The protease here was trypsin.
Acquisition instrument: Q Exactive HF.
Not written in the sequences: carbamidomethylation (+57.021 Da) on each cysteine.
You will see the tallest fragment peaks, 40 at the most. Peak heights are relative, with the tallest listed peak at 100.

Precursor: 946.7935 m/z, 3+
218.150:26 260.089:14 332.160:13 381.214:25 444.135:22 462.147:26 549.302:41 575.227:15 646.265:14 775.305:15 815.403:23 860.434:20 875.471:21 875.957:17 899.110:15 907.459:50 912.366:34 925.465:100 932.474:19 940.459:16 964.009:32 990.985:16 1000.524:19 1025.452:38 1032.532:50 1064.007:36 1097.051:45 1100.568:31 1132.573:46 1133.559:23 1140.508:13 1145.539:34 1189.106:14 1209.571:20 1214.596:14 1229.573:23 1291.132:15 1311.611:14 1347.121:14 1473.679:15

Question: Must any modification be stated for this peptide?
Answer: Yes. Modification(s): oxidation on M20.

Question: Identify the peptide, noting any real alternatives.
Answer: SGDSDLAEHIAIRPTSETVM(ox)YPAYAK, 99%

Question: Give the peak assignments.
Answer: 218.150 y_2, 381.214 y_3, 549.302 y_5, 1473.679 y_13, 815.403 y_14++, 907.459 y_16++, 964.009 y_17++, 1032.532 y_18++, 1097.051 y_19++, 1132.573 y_20++, 1189.106 y_21++, 860.434 y_23+++, 260.089 b_3, 462.147 b_5, 575.227 b_6, 646.265 b_7, 775.305 b_8, 912.366 b_9, 1025.452 b_10, 1209.571 b_12, 1064.007 b_20++, 1145.539 b_21++, 1229.573 b_23++, 1100.568 y_20-CH4SO++, 444.135 b_5-H2O, 332.160 internal YPA